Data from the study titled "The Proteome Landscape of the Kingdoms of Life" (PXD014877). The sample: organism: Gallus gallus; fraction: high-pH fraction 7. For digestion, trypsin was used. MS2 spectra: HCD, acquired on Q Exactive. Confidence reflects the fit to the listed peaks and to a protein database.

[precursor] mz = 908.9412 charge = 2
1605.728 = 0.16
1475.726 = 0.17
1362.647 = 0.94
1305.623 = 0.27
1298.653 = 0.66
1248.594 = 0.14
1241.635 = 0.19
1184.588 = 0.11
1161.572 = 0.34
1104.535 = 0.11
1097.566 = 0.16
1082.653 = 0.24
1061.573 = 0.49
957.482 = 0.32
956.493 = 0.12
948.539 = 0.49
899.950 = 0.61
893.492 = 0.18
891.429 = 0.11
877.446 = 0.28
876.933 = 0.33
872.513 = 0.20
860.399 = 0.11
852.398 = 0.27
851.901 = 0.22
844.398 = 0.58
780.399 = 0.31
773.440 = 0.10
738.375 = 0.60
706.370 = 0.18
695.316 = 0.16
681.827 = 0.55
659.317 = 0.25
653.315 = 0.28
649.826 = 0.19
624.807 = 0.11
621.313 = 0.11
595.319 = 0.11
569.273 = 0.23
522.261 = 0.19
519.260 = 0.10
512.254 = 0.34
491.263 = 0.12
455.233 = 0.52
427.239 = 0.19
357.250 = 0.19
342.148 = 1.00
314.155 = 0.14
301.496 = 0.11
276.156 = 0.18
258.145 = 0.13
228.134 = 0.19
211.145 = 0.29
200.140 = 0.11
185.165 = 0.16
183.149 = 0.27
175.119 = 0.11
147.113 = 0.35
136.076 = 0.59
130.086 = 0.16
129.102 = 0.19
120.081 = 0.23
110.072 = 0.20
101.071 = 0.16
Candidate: C(+39.99)VVIGGSGFLGQHM(+15.99)VEK, likely
Precursor neutral mass: 1815.868 Da
Peak identities: 342.15 [b3], 1362.65 [y13], 1298.65 [y13-CH4SO], 738.38 [y14 2+], 844.40 [y7], 681.83 [y13 2+], 455.23 [b4], 147.11 [y1], 512.25 [b5], 1161.57 [y10], 957.48 [y8], 780.40 [y7-CH4SO], 653.32 [y12 2+], 1305.62 [y12], 659.32 [y5], 120.08 [F immonium], 569.27 [b6], 110.07 [H immonium], 1241.64 [y12-CH4SO], 129.10 [y1-H2O], 522.26 [y4], 228.13 [internal IGG], 649.83 [y13-CH4SO 2+], 427.24 [a4], 706.37 [y14-CH4SO 2+], 276.16 [y2], 1475.73 [y14], 130.09 [y1-NH3], 101.07 [Q immonium], 695.32 [b8-H2O], 314.16 [a3], 1248.59 [y11], 258.15 [y2-H2O], 860.40 [b9], 595.32 [y5-CH4SO], 624.81 [y11 2+]